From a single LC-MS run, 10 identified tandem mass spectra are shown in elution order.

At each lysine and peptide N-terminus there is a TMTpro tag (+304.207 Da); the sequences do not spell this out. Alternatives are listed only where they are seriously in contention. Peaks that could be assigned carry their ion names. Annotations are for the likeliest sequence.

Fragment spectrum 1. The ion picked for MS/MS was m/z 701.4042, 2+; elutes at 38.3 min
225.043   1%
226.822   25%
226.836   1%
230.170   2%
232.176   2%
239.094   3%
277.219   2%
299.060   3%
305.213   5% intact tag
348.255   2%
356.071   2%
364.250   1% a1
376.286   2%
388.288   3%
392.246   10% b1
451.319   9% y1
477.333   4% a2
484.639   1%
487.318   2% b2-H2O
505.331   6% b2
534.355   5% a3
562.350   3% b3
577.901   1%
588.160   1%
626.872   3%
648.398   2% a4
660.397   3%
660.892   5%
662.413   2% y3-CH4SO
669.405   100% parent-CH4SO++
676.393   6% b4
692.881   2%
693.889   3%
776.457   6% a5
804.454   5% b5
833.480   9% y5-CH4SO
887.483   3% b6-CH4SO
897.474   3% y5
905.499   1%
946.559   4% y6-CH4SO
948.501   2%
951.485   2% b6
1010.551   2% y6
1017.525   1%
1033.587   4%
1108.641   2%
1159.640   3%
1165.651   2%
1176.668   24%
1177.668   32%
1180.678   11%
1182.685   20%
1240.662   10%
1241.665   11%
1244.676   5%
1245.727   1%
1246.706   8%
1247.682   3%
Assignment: SIGNQM(+15.99)K - confident, 99%
Chemical formula: C47[13C]14H106N12[15N]4O18S | Precursor error: -0.3 ppm | Explained intensity: 48%

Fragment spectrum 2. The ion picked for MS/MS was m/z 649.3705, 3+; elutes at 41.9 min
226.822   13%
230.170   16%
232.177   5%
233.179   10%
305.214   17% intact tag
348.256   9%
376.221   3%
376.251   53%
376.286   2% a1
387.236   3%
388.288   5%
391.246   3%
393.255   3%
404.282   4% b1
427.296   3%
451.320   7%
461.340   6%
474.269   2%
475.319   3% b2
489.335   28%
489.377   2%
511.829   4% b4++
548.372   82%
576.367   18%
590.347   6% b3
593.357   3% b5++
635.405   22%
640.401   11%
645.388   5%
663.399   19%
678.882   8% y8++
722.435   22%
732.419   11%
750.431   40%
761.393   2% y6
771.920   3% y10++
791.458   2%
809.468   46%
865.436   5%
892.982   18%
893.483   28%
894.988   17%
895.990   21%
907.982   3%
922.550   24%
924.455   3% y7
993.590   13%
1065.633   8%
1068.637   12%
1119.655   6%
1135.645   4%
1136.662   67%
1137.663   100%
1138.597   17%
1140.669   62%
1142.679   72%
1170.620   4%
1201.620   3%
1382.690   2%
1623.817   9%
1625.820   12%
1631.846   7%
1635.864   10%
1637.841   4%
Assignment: VADKYTQQTQR - probable, 90%
Chemical formula: C72[13C]14H142N20[15N]4O26 | Precursor error: +1.0 ppm | Explained intensity: 5%
Likely co-fragmented peptide: AISSSPK [z=2] - y1 451.320, b2 489.335, y2 548.372, b3 576.367, y3 635.405, b4 663.399, y4 722.435, b5 750.431, y5 809.468, y6 922.550

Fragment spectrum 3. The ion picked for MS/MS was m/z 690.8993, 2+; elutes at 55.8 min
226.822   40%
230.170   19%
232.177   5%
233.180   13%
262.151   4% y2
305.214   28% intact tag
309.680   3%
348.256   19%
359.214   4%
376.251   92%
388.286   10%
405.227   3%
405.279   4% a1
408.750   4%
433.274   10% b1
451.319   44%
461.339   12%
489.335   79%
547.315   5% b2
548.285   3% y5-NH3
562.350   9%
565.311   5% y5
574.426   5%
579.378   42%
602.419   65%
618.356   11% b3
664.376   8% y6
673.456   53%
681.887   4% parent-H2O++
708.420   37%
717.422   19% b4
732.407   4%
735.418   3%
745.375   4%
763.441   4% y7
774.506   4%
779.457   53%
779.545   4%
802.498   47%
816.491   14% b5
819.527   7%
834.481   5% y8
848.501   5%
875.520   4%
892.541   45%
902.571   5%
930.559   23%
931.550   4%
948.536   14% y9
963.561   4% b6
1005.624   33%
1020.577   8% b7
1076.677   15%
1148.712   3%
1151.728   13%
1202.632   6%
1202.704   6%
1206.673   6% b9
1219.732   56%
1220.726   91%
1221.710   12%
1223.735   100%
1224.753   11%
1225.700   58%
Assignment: QNAVVFGVSR - probable, 90%
Chemical formula: C55[13C]7H102N16[15N]2O17 | Precursor error: -0.4 ppm | Explained intensity: 12%
Likely co-fragmented peptide: AILAEQK [z=2] - y1 451.319, b2 489.335, y2 579.378, b3 602.419, b4 673.456, y3 708.420, y4 779.457, b5 802.498, y5 892.541, b6 930.559, y6 1005.624

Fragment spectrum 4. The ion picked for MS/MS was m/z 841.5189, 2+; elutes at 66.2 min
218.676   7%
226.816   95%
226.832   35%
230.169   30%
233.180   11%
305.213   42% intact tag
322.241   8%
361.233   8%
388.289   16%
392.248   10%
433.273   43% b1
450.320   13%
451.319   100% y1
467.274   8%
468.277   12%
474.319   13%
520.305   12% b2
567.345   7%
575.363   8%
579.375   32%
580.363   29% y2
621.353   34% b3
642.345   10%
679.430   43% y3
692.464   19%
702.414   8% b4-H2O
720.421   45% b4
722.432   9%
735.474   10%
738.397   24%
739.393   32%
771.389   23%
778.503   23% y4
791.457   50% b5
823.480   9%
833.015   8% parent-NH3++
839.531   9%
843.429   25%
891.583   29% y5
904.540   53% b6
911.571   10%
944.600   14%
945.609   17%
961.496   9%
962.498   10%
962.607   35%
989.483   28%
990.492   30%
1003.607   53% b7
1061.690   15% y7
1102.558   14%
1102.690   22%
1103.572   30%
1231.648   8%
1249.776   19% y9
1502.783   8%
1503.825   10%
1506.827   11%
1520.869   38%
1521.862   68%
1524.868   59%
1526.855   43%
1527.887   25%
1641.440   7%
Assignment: QSTVALVVEK - confident, 99%
Chemical formula: C63[13C]14H134N14[15N]4O22 | Precursor error: -2.3 ppm | Explained intensity: 38%

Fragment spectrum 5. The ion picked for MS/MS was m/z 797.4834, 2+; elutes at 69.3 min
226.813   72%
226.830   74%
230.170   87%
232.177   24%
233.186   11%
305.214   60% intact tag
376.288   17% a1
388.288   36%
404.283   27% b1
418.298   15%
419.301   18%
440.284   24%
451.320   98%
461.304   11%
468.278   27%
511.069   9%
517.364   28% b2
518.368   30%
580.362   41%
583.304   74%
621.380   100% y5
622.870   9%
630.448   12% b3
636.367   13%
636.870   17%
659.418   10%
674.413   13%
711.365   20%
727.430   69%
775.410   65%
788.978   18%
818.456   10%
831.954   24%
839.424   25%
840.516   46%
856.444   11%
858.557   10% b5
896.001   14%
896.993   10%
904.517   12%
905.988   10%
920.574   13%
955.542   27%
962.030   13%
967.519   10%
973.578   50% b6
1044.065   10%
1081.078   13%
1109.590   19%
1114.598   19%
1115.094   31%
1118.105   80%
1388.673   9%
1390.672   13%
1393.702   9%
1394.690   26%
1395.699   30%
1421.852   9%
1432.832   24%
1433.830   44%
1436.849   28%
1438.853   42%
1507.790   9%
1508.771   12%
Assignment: VLIIDDHPIVR - probable, 90%
Chemical formula: C67[13C]7H125N17[15N]2O19 | Precursor error: -3.3 ppm | Explained intensity: 17%
Likely co-fragmented peptide: YDQQKYDIFEK [z=3] - y1 451.320, y2 580.362, b2 583.304, b3 711.365, y3 727.430, y4 840.516, y5 955.542

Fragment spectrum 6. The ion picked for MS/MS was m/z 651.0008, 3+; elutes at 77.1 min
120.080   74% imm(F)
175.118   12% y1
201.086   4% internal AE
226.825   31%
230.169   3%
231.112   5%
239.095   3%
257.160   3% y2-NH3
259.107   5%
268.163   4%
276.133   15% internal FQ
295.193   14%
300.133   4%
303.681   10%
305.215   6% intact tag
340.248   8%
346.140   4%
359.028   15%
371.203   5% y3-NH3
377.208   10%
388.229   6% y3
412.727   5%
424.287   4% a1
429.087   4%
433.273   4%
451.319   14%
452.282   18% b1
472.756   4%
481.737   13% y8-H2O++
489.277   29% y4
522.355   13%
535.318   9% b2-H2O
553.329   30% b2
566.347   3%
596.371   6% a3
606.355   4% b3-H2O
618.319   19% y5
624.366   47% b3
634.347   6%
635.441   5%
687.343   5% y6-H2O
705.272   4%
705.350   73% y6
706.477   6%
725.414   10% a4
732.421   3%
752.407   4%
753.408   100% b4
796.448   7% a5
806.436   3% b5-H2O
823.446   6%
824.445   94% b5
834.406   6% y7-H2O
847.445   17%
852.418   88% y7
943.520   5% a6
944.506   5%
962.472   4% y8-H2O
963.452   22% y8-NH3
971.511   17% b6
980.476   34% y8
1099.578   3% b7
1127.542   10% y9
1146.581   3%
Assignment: FTAEAFQFSETNVR - confident, 99%
Chemical formula: C82[13C]7H132N20[15N]2O27 | Precursor error: -0.1 ppm | Explained intensity: 78%

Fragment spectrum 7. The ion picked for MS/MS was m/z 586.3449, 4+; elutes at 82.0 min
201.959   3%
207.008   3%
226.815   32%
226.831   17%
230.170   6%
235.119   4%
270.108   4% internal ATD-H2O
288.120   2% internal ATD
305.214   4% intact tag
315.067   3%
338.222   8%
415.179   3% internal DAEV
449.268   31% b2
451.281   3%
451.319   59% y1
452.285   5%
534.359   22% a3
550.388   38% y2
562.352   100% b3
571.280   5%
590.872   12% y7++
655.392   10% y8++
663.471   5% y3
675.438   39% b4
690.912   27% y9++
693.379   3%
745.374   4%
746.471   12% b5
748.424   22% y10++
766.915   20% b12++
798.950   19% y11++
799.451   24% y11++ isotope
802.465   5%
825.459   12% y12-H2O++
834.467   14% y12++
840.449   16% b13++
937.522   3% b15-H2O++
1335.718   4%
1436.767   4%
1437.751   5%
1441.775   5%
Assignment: SGILATDAEVRDFIVK - confident, 99%
Chemical formula: C93[13C]14H178N22[15N]4O31 | Precursor error: +0.1 ppm | Explained intensity: 81%

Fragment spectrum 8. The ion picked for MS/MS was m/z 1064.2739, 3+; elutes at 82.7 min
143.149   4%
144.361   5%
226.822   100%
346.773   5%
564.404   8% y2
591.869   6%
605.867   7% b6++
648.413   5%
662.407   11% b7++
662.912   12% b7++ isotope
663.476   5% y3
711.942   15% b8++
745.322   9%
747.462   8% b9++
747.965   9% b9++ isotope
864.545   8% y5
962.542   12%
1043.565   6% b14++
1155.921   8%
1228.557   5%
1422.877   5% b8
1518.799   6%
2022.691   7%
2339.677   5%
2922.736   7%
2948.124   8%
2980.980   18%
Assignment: SKDASLLVAAQDDYLQNSVLK - probable, 90%
Chemical formula: C123[13C]21H239N29[15N]6O44 | Precursor error: -2.1 ppm | Explained intensity: 31%

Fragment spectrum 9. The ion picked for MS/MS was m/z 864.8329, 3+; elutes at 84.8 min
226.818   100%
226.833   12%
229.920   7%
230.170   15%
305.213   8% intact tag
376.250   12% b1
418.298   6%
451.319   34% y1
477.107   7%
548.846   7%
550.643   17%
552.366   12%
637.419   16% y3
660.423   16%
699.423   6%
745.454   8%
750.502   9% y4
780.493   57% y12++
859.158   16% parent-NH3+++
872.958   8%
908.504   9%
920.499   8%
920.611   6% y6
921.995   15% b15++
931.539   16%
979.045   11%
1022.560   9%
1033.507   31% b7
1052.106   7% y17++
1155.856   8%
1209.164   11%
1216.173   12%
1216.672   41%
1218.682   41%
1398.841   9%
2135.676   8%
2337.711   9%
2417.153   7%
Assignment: ANLEGEDIREGLAAVISVK - probable, 90%
Chemical formula: C101[13C]14H196N26[15N]4O36 | Precursor error: -0.4 ppm | Explained intensity: 33%

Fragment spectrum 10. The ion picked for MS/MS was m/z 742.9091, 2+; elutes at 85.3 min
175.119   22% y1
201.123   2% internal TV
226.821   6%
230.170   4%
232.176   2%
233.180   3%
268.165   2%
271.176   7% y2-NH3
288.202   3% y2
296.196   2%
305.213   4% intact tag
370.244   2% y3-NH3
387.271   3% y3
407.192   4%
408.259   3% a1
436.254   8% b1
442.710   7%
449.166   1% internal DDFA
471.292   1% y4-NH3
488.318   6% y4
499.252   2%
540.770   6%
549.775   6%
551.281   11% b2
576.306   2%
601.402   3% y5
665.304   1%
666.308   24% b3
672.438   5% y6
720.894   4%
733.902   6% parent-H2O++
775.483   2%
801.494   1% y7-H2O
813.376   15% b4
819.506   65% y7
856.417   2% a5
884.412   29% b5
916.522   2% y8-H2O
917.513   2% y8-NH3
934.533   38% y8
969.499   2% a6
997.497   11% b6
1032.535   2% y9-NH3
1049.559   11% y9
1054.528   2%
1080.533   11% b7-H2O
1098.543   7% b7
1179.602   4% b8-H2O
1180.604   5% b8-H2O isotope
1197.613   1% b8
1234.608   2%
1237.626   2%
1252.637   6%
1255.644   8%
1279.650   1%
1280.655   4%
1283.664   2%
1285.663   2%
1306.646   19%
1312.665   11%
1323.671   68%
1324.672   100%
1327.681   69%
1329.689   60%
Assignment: MDDFALTVLR - confident, 99%
Chemical formula: C60[13C]7H110N14[15N]2O19S | Precursor error: +0.5 ppm | Explained intensity: 44%

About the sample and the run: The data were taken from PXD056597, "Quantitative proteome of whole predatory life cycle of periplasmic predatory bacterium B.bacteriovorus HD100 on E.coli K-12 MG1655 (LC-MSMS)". The material is from Bdellovibrio bacteriovorus HD100. enzyme=trypsin. Instrument: Orbitrap Fusion Lumos.